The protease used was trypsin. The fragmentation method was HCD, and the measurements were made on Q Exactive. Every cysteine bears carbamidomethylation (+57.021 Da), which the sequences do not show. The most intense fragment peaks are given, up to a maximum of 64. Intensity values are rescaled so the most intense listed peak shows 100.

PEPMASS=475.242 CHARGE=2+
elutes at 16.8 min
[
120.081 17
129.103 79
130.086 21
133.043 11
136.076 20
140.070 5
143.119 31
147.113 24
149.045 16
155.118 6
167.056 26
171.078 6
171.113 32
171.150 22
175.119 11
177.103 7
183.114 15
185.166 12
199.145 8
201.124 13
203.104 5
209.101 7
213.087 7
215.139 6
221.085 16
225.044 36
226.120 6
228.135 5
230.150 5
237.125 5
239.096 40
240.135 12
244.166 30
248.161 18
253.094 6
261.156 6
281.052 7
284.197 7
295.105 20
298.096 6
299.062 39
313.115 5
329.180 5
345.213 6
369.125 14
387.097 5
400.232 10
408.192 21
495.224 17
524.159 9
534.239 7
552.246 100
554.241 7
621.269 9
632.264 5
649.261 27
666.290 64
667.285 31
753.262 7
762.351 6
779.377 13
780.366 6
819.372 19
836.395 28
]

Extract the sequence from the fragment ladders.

Precursor at m/z 475.242 and 2+, hence neutral mass 948.469 Da.

Start at 19.018 (water plus a proton) and follow the y series from the C-terminus:
y1 147.113: +128.095 = K
y2 248.161: +101.048 = T
y3 408.192: +160.031 = C(+57.02)
y4 495.224: +87.032 = S
y5 552.246: +57.022 = G
y6 666.290: +114.044 = N
y7 779.377: +113.087 = L/I
y8 836.395: +57.018 = G
Taking the last y ion from MH+ leaves 113.08 = L/I

The b series goes from the N-terminus, and its starting value is a proton (1.007):
b2 171.113: +170.106 = a gap that fits A + V, or G + L/I (order open)
b3 284.197: +113.084 = L/I

It matches LGLNGSCTK, which is 948.470 Da by calculation. Caveat: nothing in these steps tells L from I.

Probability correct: 0.99
Interpreted peaks: 129.103 [y1-18], 130.086 [y1-17], 133.043 [Imm-C(cam)], 143.119 [a2], 147.113 [y1], 171.113 [b2], 228.135 [int LN], 230.150 [y2-18], 248.161 [y2], 284.197 [b3], 408.192 [y3], 495.224 [y4], 534.239 [y5-18], 552.246 [y5], 649.261 [y6-17], 666.290 [y6], 762.351 [y7-17], 779.377 [y7], 819.372 [y8-17], 836.395 [y8]